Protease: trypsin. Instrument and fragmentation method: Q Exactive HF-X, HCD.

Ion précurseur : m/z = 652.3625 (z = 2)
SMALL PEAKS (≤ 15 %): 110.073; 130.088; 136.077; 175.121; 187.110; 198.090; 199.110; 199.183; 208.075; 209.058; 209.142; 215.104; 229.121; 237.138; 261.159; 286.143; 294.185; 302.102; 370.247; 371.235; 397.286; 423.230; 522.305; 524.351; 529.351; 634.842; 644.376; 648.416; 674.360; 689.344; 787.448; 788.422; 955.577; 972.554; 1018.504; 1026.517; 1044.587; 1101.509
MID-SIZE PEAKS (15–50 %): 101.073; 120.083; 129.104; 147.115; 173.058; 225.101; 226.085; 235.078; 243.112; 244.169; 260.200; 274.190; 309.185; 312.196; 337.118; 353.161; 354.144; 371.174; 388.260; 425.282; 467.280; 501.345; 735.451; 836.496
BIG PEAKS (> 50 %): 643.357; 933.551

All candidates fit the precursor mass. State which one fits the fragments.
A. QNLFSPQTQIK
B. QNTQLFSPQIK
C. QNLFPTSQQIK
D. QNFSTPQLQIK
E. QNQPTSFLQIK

E

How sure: confident, 99%
Peak labels: 101.07 a1 | 120.08 immonium F | 129.10 y1-H2O | 130.09 y1-NH3 | 147.12 y1 | 199.11 internal PT | 225.10 b2-H2O | 226.09 b2-NH3 | 243.11 b2 | 260.20 y2 | 286.14 internal PTS | 353.16 b3-H2O | 354.14 b3-NH3 | 370.25 y3-H2O | 371.17 b3 | 371.24 y3-NH3 | 388.26 y3 | 467.28 y8++ | 501.35 y4 | 522.31 y9-H2O++ | 643.36 precursor-H2O++ | 648.42 y5 | 674.36 internal PTSFLQ | 735.45 y6 | 836.50 y7 | 933.55 y8 | 1026.52 b9-H2O | 1044.59 y9-NH3